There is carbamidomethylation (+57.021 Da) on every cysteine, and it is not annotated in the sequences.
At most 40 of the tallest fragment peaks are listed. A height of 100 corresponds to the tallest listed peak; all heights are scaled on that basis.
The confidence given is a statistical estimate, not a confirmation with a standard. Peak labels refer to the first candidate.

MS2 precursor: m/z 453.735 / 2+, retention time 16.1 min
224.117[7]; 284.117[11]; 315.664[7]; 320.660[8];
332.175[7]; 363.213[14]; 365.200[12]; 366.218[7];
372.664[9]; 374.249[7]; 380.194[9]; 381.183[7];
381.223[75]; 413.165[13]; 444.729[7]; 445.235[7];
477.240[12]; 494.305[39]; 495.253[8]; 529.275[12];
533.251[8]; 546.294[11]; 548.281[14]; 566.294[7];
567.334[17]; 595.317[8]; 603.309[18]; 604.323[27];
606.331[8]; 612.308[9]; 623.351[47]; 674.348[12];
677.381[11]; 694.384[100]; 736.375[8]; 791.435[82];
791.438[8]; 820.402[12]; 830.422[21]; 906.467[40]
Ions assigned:
mz,ion
363.213,y3-H2O
381.223,y3
413.165,b4
444.729,precursor-H2O++
445.235,precursor-H2O++ 13C
477.240,internal ELPH
494.305,y4
623.351,y5
694.384,y6
791.438,y7
906.467,precursor
Putative peptide: N[Deamidated]PAELPHK
Estimated confidence: 0.99
Modifications: deamidation on N1
Theoretical neutral mass: 905.4607 Da
Matched intensity: 48%
Cleavages seen: 5 of 7
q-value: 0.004
Observed mass: 905.455 Da
Residues the ladder does not order: P6-K8

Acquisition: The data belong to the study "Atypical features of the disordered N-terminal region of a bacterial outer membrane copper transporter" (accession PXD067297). The sample originates from Caulobacter vibrioides NA1000. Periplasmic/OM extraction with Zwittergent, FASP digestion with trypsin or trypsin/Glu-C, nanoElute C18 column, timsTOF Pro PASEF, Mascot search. The sample: strain: NA1000; medium: PYE. Proteolysis: trypsin. The mass spectrometer used for acquisition was timsTOF Pro.